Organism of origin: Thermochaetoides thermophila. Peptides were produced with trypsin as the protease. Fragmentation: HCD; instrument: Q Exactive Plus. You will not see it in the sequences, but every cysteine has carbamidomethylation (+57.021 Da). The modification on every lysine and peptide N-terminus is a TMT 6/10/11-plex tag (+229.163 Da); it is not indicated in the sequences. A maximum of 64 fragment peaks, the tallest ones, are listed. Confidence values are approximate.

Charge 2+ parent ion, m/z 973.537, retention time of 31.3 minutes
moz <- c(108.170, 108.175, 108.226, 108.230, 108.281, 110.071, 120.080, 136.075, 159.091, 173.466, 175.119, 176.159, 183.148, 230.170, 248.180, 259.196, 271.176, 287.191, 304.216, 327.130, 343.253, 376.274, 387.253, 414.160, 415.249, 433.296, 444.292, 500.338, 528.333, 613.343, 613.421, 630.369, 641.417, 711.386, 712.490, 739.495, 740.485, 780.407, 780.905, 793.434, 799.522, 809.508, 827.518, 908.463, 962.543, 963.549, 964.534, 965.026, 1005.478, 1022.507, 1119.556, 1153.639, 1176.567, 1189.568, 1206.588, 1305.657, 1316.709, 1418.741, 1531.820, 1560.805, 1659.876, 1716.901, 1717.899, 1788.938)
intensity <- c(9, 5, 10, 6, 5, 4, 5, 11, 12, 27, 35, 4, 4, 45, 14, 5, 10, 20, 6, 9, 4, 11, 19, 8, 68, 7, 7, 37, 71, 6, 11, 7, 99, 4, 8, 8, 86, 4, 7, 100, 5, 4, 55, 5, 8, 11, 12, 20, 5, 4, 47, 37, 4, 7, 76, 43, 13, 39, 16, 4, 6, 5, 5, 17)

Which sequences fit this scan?
GQILVSPNDYWGVIR [99%]

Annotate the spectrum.
y1 175.12; y4 444.29; y5 630.37; y6 793.43; y7 908.46; y8 1022.51; y9 1119.56; y10 1206.59; y11 1305.66; y12 1418.74; y13 1531.82; y14 1659.88; b1 287.19; b2 415.25; b3 528.33; b4 641.42; b5 740.49; b6 827.52; b9 1153.64; b10 1316.71; y2-NH3 271.18; y5-NH3 613.34; y8-NH3 1005.48; y10-NH3 1189.57; b6-H2O 809.51; a1 259.20; a2 387.25; a3 500.34; a4 613.42; a5 712.49; a6 799.52; precursor-H2O^2 964.53; precursor-NH3^2 965.03; PND internal 327.13; SPND internal 414.16; imm Y 136.08; imm W 159.09; cleaved tag 230.17

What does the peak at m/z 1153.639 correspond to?
The peak at m/z 1153.639 belongs to b9, i.e. the first 9 residues (GQILVSPND), charge 1+.